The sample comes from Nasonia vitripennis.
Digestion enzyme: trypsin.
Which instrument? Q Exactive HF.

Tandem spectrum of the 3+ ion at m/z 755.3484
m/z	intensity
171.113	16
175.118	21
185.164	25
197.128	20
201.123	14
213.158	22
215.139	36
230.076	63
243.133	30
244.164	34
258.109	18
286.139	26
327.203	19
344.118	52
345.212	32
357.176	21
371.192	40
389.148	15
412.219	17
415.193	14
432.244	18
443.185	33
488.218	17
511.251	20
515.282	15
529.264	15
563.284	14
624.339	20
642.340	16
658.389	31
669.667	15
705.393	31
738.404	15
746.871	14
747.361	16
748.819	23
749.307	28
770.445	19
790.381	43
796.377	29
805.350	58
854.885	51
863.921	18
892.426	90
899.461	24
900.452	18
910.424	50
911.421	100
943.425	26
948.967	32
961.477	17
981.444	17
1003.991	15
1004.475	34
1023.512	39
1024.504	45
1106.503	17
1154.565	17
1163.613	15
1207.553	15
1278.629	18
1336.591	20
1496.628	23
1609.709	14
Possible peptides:
1) NDNVLVLC(cam)ETYHQDMSPTK, confident, 99%
Modifications: carbamidomethylation on C8; Molecular formula: C95H150N26O34S2; Mass error: -0.7 ppm; Bonds covered: 13 of 18; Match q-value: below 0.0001; From protein: Glutamine synthetase (A0A7M7T9S9); Location: 136-154; Organism: Nasonia vitripennis; Residues the ladder does not order: N1-D2, H12-D14, P17-K19
Fragment ions: y15++ at 911.421, b2+ at 230.076, y13++ at 805.350, b3+ at 344.118, y14++ at 854.885, b4+ at 443.185, y3+ at 345.212, internal SPT at 286.139, y8+ at 943.425, y12+ at 1496.628, y12++ at 748.819, y11+ at 1336.591, y3-H2O+ at 327.203, y4+ at 432.244, y9+ at 1106.503, y10+ at 1207.553, a4+ at 415.193, y5+ at 563.284, y13+ at 1609.709